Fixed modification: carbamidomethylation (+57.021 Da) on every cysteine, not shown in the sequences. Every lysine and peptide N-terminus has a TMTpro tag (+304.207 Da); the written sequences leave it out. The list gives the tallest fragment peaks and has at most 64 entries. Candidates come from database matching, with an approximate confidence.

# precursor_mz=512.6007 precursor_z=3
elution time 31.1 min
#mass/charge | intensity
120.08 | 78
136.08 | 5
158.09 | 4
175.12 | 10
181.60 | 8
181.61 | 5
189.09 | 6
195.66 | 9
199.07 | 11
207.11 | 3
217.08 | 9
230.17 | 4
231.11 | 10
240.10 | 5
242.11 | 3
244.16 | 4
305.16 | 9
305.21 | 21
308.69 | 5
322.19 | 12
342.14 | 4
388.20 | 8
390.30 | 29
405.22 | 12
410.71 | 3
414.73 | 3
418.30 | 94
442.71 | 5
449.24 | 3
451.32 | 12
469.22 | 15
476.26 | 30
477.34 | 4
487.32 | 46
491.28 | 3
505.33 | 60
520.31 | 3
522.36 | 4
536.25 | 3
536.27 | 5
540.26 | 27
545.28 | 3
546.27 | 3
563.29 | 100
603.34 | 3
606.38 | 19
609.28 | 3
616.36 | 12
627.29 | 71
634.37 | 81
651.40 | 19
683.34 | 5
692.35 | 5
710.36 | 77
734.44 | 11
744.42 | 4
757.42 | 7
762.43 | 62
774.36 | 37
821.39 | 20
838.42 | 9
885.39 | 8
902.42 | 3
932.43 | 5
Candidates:
* ISEQFSAM[+15.9949]FR - 0.99
Mods: oxidation on M8; Calculated monoisotopic mass: 1534.7775 Da; Mass error: +1.8 ppm; Measured neutral mass: 1534.780 Da; Order not shown by the fragments: none
Fragment assignments: 120.08 (imm F) | 158.09 (y1-NH3) | 175.12 (y1) | 189.09 (internal SE-CO) | 199.07 (internal SE-H2O) | 217.08 (internal SE) | 305.16 (y2-NH3) | 305.21 (whole tag) | 322.19 (y2) | 390.30 (a1) | 405.22 (y3-CH4SO) | 418.30 (b1) | 442.71 (y7-H2O(2+)) | 469.22 (y3) | 476.26 (y4-CH4SO) | 477.34 (a2) | 487.32 (b2-H2O) | 505.33 (b2) | 540.26 (y4) | 563.29 (y5-CH4SO) | 606.38 (a3) | 609.28 (y5-H2O) | 616.36 (b3-H2O) | 627.29 (y5) | 634.37 (b3) | 710.36 (y6-CH4SO) | 734.44 (a4) | 744.42 (b4-H2O) | 762.43 (b4) | 774.36 (y6) | 838.42 (y7-CH4SO) | 885.39 (y7-NH3) | 902.42 (y7)

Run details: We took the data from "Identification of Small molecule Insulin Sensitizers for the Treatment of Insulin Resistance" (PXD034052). Sample from Mus musculus. The sample: multiplex: pooled TMTpro-16plex channels of mixed experimental conditions. Digestion enzyme: trypsin. Spectra were acquired by HCD fragmentation; the instrument was Orbitrap Eclipse.